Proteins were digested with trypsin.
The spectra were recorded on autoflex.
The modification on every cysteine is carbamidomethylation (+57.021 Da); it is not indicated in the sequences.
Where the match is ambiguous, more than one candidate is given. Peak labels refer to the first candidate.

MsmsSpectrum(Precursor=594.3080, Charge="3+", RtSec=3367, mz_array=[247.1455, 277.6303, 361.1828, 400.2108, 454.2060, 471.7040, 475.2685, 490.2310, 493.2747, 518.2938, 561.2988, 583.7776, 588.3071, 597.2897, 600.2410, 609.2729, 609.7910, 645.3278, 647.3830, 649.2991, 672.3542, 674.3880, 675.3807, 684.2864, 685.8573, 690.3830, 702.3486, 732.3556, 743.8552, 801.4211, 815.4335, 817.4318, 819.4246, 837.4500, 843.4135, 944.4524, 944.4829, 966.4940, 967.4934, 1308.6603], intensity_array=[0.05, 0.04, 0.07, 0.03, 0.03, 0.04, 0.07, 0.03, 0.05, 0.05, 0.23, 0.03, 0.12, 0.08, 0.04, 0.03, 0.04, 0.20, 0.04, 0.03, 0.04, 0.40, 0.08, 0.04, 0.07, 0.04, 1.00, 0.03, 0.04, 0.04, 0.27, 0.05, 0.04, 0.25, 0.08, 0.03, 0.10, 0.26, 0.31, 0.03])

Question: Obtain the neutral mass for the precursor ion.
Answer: M = (m/z − 1.00728) × 3 = 1779.902 Da.

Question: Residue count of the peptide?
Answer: 16 residues.

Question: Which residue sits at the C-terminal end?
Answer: Arginine, R.

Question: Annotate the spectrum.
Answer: 361.1828 y3, 588.3071 y5, 645.3278 y6, 702.3486 y7, 815.4335 y8, 944.4829 y9, 561.2988 b5, 674.3880 b6, 837.4500 b7, 966.4940 b8, 819.4246 b7-H2O, 247.1455 int VF, 967.4934 b8 M+1

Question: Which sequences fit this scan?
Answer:
* KGEVFLYEIGGNIGER [secure, 99%]

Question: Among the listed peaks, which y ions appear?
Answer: y3, y5, y6, y7, y8 and y9.

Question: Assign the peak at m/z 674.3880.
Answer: The peak at m/z 674.3880 is assigned to b6, which represents the first 6 residues (KGEVFL), charge 1+.